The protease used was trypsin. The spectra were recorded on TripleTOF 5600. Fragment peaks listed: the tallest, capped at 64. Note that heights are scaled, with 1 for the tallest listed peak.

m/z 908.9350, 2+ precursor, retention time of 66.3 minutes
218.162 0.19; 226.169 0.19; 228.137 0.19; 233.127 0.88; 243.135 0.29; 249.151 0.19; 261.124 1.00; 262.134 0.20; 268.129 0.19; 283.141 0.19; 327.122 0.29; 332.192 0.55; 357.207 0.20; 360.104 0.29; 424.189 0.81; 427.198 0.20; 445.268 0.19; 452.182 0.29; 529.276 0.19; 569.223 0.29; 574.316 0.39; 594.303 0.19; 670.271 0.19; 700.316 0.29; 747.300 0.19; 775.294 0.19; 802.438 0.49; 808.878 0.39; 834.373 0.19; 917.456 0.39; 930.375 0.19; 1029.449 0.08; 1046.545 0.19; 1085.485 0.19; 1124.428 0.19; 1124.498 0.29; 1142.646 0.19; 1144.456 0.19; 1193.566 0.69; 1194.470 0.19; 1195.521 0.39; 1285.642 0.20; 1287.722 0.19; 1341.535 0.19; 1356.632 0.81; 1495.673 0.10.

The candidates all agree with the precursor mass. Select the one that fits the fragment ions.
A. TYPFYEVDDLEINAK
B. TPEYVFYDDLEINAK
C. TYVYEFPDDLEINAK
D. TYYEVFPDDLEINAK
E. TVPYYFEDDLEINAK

Candidate E. How many b and y ions does each candidate match? 5 for A, 5 for B, 5 for C, 5 for D and 7 for E.

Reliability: 99%
Matched peaks: 332.192 = y3 | 574.316 = y5 | 802.438 = y7 | 917.456 = y8 | 1193.566 = y10 | 1356.632 = y11 | 808.878 = y13^2 | 360.104 = int EDD | 424.189 = int PYY